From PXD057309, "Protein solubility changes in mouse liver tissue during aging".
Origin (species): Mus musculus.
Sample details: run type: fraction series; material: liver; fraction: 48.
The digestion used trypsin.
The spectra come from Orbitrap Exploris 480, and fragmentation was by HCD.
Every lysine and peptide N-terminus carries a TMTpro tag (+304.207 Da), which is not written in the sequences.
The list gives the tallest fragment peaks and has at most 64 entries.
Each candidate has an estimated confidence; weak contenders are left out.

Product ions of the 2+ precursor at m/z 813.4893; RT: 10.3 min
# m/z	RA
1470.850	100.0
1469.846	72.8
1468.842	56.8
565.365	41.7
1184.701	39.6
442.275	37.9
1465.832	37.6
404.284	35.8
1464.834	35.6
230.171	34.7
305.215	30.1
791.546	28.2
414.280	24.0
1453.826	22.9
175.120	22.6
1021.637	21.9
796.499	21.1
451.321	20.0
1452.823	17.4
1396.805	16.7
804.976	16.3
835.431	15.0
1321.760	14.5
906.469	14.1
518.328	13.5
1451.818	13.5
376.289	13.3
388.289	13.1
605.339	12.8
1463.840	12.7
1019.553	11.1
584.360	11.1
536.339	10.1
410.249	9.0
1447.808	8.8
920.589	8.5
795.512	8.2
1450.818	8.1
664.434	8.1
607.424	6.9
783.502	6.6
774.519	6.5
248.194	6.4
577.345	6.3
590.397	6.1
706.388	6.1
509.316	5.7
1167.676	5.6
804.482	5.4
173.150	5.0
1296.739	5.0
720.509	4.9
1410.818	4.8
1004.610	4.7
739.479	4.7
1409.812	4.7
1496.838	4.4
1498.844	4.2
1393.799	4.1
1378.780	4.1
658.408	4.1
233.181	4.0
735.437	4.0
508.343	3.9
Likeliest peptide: HYTEAIKR
Reliability: 99%
PTMs: only the fixed ones; Monoisotopic mass: 1624.9546 Da; Mass error: +5.8 ppm; Matched intensity: 31%; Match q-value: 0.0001; Protein: Stress-induced-phosphoprotein 1 (Stip1, Q60864); Location: 382-389
Interpreted peaks: 175.120 is y1; 305.215 is intact tag; 414.280 is a1; 442.275 is b1; 577.345 is a2; 590.397 is y2-NH3; 605.339 is b2; 607.424 is y2; 706.388 is b3; 720.509 is y3; 774.519 is y4-NH3; 791.546 is y4; 804.482 is parent-H2O 2+; 804.976 is parent-NH3 2+; 835.431 is b4; 906.469 is b5; 920.589 is y5; 1004.610 is y6-NH3; 1019.553 is b6; 1021.637 is y6; 1167.676 is y7-NH3; 1184.701 is y7